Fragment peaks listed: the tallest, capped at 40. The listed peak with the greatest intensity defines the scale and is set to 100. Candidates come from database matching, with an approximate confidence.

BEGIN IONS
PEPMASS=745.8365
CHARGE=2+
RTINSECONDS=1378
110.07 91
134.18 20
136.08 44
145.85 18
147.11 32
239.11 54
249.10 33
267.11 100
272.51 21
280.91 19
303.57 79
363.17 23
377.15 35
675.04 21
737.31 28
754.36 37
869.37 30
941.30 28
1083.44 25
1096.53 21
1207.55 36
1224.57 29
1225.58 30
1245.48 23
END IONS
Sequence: HEQNIDC[Propionamide]GGGYVK [90%]
Modifications: propionamide on C7
Chemical formula: C62H95N19O22S
Error: -2.4 ppm
Backbone bonds with an ion: 5 of 12
Species: Bos taurus
Precursor neutral mass: 1489.658 Da
Order not shown by the fragments: H1-E2, Q3-I5, C7-Y11
Annotation:
- y1 +K, 147.11
- y7, 754.36
- y8 +D, 869.37
- y11 +QNI, 1224.57
- b2 +HE, 267.11
- b6, 737.31
- b11, 1245.48
- y11-NH3, 1207.55
- b2-H2O, 249.10
- b3-H2O, 377.15
- a2, 239.11
- H immonium, 110.07
- Y immonium, 136.08

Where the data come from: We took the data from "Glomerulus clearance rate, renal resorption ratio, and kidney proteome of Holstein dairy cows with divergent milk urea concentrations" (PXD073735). Species sampled: Bos taurus. Experimental condition: strain: German Holstein; material: kidney cortex and medulla; medium: total mixed ration, 15% crude protein. Digestion protease: trypsin. The instrument was Q Exactive HF.